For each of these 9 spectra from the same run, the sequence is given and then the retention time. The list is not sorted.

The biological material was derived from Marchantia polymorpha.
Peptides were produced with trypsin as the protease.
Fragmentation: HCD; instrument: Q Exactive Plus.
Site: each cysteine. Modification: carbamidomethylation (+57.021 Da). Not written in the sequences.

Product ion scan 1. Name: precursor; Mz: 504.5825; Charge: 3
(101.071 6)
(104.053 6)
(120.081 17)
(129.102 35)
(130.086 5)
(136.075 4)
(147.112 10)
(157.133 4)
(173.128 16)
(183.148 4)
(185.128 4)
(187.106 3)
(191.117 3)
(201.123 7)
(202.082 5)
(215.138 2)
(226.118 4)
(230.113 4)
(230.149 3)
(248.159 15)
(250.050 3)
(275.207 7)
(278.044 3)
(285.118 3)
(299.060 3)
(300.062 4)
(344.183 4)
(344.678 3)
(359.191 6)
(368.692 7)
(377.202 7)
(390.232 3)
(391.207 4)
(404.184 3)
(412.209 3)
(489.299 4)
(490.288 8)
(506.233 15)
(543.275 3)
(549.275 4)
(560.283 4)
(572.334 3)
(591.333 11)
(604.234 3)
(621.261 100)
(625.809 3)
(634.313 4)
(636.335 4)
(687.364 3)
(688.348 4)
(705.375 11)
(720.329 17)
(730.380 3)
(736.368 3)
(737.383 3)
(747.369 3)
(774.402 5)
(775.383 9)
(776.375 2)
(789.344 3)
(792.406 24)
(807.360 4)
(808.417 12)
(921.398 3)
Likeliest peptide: RSFDDVSNTLETK
P(correct): 0.99
Also possible: n/a
Fragment ions: y1 (147.11) | y2 (248.16) | y3 (377.20) | y4 (490.29) | y5 (591.33) | y6 (705.38) | y7 (792.41) | b3 (391.21) | b4 (506.23) | b5 (621.26) | b6 (720.33) | b7 (807.36) | b7++ (404.18) | b8 (921.40) | y1-H2O (129.10) | y1-NH3 (130.09) | y2-H2O (230.15) | y3-H2O (359.19) | y6-H2O (687.36) | y6-NH3 (688.35) | y6-H2O++ (344.18) | y6-NH3++ (344.68) | y7-H2O (774.40) | y7-NH3 (775.38) | b5-NH3 (604.23) | b7-H2O (789.34) | int(VS) (187.11) | int(SN) (202.08) | int(TL) (215.14) | F immonium (120.08)
Eluted at 50.3 min

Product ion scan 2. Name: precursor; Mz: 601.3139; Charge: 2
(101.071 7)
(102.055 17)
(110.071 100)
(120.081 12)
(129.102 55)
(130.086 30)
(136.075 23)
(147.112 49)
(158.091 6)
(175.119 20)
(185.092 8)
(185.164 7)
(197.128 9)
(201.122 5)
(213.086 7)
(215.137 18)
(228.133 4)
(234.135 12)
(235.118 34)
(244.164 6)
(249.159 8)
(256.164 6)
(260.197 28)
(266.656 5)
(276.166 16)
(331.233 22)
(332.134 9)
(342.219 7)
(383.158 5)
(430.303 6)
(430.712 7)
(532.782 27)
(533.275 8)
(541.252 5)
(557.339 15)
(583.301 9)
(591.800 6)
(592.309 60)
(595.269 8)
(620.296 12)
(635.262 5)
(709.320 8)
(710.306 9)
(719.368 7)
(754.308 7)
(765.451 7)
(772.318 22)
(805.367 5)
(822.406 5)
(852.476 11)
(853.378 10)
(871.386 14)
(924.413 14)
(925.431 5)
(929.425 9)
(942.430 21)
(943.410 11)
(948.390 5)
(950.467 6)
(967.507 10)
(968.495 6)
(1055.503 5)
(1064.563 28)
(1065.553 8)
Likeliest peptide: HPDSTYAVALK
P(correct): 0.99
Also possible: n/a
Fragment ions: y1 (147.11) | y2 (260.20) | y3 (331.23) | y4 (430.30) | y7 (765.45) | y8 (852.48) | y9 (967.51) | y10 (1064.56) | y10++ (532.78) | b2 (235.12) | b7 (772.32) | b8 (871.39) | b9 (942.43) | b10 (1055.50) | y1-H2O (129.10) | y1-NH3 (130.09) | y9-NH3 (950.47) | b3-H2O (332.13) | b7-H2O (754.31) | b8-H2O (853.38) | b9-H2O (924.41) | p-H2O++ (592.31) | int(PD-CO) (185.09) | int(PD) (213.09) | int(PDSTYA) (635.26) | H immonium (110.07) | Y immonium (136.08)
Eluted at 39.0 min

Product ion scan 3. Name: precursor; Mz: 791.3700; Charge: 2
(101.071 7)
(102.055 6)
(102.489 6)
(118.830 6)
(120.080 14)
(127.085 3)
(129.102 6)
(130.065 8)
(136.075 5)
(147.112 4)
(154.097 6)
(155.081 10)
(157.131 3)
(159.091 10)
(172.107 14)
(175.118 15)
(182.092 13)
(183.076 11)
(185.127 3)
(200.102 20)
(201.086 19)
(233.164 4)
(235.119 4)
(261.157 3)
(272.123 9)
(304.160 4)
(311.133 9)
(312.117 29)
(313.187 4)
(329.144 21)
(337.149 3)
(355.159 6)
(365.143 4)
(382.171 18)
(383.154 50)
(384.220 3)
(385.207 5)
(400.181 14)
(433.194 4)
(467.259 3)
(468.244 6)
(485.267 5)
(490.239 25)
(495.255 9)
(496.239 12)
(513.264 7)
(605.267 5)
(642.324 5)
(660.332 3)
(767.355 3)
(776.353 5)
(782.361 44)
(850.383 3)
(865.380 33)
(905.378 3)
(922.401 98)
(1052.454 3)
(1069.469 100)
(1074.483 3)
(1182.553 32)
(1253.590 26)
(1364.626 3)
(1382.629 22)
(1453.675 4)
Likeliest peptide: QAEALFGPYDWER
P(correct): 0.99
Also possible: n/a
Fragment ions: y1 (175.12) | y2 (304.16) | y3 (490.24) | y4 (605.27) | y6 (865.38) | y6++ (433.19) | y7 (922.40) | y8 (1069.47) | y9 (1182.55) | y10 (1253.59) | y11 (1382.63) | y12 (1453.68) | b2 (200.10) | b3 (329.14) | b4 (400.18) | b5 (513.26) | b6 (660.33) | y7-NH3 (905.38) | y11-H2O (1364.63) | b2-H2O (182.09) | b2-NH3 (183.08) | b3-H2O (311.13) | b3-NH3 (312.12) | b4-H2O (382.17) | b4-NH3 (383.15) | b5-H2O (495.26) | b5-NH3 (496.24) | b6-H2O (642.32) | b10-H2O (1074.48) | a1 (101.07) | a2 (172.11) | a5 (485.27) | p-H2O++ (782.36) | int(GP-CO) (127.09) | int(GP) (155.08) | int(AL-CO) (157.13) | int(AL) (185.13) | int(AE) (201.09) | int(LF-CO) (233.16) | int(LF) (261.16) | int(AEA) (272.12) | int(AEAL) (385.21) | E immonium (102.06) | F immonium (120.08) | Y immonium (136.08) | W immonium (159.09)
Eluted at 83.8 min

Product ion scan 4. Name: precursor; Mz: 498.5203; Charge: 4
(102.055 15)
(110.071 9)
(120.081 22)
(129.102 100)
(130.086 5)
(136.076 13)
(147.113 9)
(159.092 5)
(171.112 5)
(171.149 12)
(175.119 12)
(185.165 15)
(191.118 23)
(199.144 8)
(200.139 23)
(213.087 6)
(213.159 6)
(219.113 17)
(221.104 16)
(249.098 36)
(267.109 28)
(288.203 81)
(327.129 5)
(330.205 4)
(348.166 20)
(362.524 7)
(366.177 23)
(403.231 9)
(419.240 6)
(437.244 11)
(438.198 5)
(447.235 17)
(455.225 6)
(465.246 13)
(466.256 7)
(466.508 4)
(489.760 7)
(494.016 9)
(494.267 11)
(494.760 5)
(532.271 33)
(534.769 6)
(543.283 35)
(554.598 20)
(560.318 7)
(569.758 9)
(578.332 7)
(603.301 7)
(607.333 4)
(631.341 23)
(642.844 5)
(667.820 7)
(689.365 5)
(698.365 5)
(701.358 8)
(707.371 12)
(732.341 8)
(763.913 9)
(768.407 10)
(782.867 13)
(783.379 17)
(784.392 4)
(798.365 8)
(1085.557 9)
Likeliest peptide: EHVVIEAKPDNKVEDLR
P(correct): 0.99
Also possible: n/a
Fragment ions: y1 (175.12) | y2 (288.20) | y3 (403.23) | y4 (532.27) | y5 (631.34) | y7++ (437.24) | y8++ (494.76) | y9 (1085.56) | y9++ (543.28) | y9+++ (362.52) | y10++ (607.33) | y11++ (642.84) | y13++ (763.91) | y16++++ (466.26) | b2 (267.11) | b3 (366.18) | b4 (465.25) | b5 (578.33) | b6 (707.37) | y9-NH3++ (534.77) | y12-H2O++ (698.37) | b2-H2O (249.10) | b3-H2O (348.17) | b4-H2O (447.24) | b5-H2O (560.32) | b6-H2O (689.37) | a1 (102.06) | p-H2O++++ (494.02) | p-NH3++++ (494.27) | int(VV-CO) (171.15) | int(VI-CO) (185.17) | int(VV) (199.14) | int(AK) (200.14) | int(PD) (213.09) | int(VI) (213.16) | int(PDN) (327.13) | int(KPDN) (455.23) | H immonium (110.07) | y16++++ isotope (466.51)
Eluted at 44.2 min

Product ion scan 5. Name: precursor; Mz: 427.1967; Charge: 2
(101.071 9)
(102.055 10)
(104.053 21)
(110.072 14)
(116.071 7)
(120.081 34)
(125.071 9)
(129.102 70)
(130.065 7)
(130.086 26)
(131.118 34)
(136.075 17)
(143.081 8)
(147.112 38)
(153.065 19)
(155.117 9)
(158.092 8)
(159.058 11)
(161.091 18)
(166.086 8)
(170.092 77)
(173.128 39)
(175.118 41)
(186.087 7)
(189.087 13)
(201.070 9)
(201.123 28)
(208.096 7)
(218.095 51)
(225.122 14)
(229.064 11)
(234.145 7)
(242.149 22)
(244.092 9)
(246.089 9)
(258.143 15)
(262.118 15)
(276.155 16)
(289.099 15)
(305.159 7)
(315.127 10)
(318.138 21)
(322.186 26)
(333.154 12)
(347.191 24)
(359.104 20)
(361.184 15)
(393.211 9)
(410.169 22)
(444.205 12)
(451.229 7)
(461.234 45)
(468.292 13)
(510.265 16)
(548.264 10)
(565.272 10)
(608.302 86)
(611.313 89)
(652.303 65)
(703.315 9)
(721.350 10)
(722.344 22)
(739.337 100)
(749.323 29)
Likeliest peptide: NMFNAEK
P(correct): 0.99
Also possible: n/a
Fragment ions: y1 (147.11) | y2 (276.16) | y3 (347.19) | y4 (461.23) | y5 (608.30) | y6 (739.34) | b2 (246.09) | y1-H2O (129.10) | y1-NH3 (130.09) | y2-H2O (258.14) | y4-NH3 (444.21) | b2-NH3 (229.06) | a2 (218.10) | int(NAE) (315.13) | int(FNA) (333.15) | E immonium (102.06) | M immonium (104.05) | F immonium (120.08)
Eluted at 29.0 min

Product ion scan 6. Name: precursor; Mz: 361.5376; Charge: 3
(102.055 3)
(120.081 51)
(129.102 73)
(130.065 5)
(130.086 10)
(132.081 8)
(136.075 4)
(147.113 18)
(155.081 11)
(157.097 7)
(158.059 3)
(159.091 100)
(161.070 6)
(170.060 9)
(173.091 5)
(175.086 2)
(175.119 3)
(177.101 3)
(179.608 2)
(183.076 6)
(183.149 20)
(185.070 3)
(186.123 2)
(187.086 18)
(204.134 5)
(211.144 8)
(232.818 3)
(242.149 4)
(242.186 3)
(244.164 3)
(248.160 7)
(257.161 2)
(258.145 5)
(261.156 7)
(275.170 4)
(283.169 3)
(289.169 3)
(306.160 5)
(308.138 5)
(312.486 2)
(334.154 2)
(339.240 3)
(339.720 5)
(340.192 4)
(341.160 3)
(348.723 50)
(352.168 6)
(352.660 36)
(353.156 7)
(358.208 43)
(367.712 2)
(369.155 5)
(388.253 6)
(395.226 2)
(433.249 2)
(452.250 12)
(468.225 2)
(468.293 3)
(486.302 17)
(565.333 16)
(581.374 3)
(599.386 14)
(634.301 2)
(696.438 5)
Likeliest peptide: EAWPLKPGGK
P(correct): 0.99
Also possible: n/a
Fragment ions: y1 (147.11) | y2 (204.13) | y3 (261.16) | y4 (358.21) | y4++ (179.61) | y5 (486.30) | y6 (599.39) | y7 (696.44) | y7++ (348.72) | y7+++ (232.82) | y1-H2O (129.10) | y1-NH3 (130.09) | y2-H2O (186.12) | y8-NH3++ (433.25) | b2-H2O (183.08) | b3-H2O (369.16) | a1 (102.06) | a2 (173.09) | int(PG) (155.08) | int(PL-CO) (183.15) | int(PL) (211.14) | int(LK) (242.19) | int(PLK) (339.24) | W immonium (159.09)
Eluted at 43.6 min

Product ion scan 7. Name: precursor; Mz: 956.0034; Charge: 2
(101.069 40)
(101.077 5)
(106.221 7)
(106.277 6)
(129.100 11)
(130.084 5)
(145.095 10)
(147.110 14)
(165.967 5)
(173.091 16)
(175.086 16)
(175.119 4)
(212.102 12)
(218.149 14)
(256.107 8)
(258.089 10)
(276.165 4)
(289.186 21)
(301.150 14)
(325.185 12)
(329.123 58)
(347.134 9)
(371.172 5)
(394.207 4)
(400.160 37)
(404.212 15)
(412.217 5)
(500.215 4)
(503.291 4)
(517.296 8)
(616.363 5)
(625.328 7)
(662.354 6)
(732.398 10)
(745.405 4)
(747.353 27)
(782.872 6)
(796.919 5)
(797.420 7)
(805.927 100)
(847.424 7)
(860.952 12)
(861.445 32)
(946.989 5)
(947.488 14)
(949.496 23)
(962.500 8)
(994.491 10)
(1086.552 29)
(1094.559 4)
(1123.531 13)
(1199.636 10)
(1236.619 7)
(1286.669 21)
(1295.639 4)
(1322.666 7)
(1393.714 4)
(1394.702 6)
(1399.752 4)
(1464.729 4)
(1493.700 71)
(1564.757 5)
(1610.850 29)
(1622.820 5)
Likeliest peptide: TAQPNLSLHGFEVIDAAK
P(correct): 0.99
Also possible: n/a
Fragment ions: y1 (147.11) | y2 (218.15) | y3 (289.19) | y4 (404.21) | y5 (517.30) | y6 (616.36) | y7 (745.41) | y9 (949.50) | y10 (1086.55) | y11 (1199.64) | y12 (1286.67) | y13 (1399.75) | y15 (1610.85) | y15++ (805.93) | b2 (173.09) | b3 (301.15) | b6 (625.33) | b9 (962.50) | b12 (1295.64) | b13 (1394.70) | b15 (1622.82) | b16++ (847.42) | y1-NH3 (130.08) | y15-H2O++ (796.92) | y15-NH3++ (797.42) | y16-H2O++ (860.95) | y16-NH3++ (861.45) | a2 (145.10) | p-H2O++ (946.99) | p-NH3++ (947.49) | int(PN) (212.10) | int(PNL) (325.19) | int(PNLS) (412.22) | Q immonium (101.07)
Eluted at 79.6 min

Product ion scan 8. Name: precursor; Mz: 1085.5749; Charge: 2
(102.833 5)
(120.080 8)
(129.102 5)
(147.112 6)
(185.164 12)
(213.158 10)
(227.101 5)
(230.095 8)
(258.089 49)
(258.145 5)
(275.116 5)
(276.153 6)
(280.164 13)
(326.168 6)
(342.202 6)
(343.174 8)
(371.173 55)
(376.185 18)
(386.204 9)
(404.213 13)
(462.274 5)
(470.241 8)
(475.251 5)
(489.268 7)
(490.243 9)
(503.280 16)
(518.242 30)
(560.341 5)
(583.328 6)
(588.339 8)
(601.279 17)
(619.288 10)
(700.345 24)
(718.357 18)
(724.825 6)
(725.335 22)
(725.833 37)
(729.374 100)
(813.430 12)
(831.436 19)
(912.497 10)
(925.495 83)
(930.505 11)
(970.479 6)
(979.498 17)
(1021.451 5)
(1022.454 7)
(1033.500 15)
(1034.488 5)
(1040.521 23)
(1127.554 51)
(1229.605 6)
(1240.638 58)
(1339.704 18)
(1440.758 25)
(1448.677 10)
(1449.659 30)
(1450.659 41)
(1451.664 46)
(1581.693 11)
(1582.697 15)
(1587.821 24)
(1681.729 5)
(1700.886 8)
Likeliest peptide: VLPCIFTVLSDPVPEVQEK
P(correct): 0.99
Also possible: n/a
Fragment ions: y1 (147.11) | y2 (276.15) | y3 (404.21) | y4 (503.28) | y6 (729.37) | y8 (925.50) | y9 (1040.52) | y10 (1127.55) | y11 (1240.64) | y12 (1339.70) | y13 (1440.76) | y14 (1587.82) | y17++ (979.50) | b2 (213.16) | b4 (470.24) | b5 (583.33) | b7 (831.44) | b8 (930.51) | y1-H2O (129.10) | y2-H2O (258.15) | y3-H2O (386.20) | b7-H2O (813.43) | b8-H2O (912.50) | a2 (185.16) | int(PE) (227.10) | int(PC-CO) (230.10) | int(PC) (258.09) | int(VPE) (326.17) | int(LPC) (371.17) | int(PCIF) (518.24) | int(PCIFT) (619.29) | int(PCIFTV) (718.36) | F immonium (120.08)
Eluted at 96.2 min

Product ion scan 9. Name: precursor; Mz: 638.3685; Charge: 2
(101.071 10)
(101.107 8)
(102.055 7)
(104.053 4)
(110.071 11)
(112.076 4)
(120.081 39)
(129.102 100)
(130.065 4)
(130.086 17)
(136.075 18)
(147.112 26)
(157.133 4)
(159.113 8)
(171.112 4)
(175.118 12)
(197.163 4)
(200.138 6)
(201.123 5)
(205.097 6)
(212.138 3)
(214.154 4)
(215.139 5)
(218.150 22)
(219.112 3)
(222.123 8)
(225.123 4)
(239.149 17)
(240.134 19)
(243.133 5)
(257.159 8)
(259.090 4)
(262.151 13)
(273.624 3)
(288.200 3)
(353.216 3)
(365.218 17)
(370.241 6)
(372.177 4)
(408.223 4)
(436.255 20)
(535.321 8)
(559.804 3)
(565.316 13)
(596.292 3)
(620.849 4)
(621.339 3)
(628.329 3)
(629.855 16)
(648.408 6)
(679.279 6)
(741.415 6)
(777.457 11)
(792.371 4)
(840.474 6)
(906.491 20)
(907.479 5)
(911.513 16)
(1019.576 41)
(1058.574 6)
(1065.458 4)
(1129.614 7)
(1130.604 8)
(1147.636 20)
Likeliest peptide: KQLEELVAFAK
P(correct): 0.99
Also possible: n/a
Fragment ions: y1 (147.11) | y2 (218.15) | y3 (365.22) | y4 (436.26) | y5 (535.32) | y6 (648.41) | y7 (777.46) | y8 (906.49) | y9 (1019.58) | y10 (1147.64) | b2 (257.16) | b3 (370.24) | b5 (628.33) | b6 (741.42) | b7 (840.47) | b8 (911.51) | b9 (1058.57) | b10 (1129.61) | b10++ (565.32) | y1-H2O (129.10) | y1-NH3 (130.09) | y2-H2O (200.14) | y2-NH3 (201.12) | y10-NH3 (1130.60) | b2-H2O (239.15) | b2-NH3 (240.13) | b3-NH3 (353.22) | a1 (101.11) | p-NH3++ (629.86) | int(VA) (171.11) | int(LE-CO) (215.14) | int(AF) (219.11) | int(LE-H2O) (225.12) | int(LE) (243.13) | int(EE) (259.09) | int(LEE) (372.18) | Q immonium (101.07) | E immonium (102.06) | F immonium (120.08)
Eluted at 69.5 min